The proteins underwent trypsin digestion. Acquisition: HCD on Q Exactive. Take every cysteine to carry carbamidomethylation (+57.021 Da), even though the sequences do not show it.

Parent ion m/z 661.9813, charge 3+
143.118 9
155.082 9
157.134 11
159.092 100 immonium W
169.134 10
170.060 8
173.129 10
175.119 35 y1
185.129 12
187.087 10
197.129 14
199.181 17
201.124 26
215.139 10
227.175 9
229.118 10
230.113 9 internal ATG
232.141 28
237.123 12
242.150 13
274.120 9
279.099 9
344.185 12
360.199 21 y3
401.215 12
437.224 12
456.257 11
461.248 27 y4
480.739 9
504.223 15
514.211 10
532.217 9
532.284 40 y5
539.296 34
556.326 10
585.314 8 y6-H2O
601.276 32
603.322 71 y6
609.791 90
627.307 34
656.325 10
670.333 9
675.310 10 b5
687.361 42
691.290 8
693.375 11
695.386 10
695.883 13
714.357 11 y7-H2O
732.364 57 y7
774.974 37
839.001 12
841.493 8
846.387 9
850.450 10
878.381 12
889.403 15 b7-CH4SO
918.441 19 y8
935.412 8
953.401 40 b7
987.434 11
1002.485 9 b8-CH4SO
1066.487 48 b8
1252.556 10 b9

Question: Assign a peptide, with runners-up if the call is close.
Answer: EREM(+15.99)IYDLWEAATGQR (confidence 99%)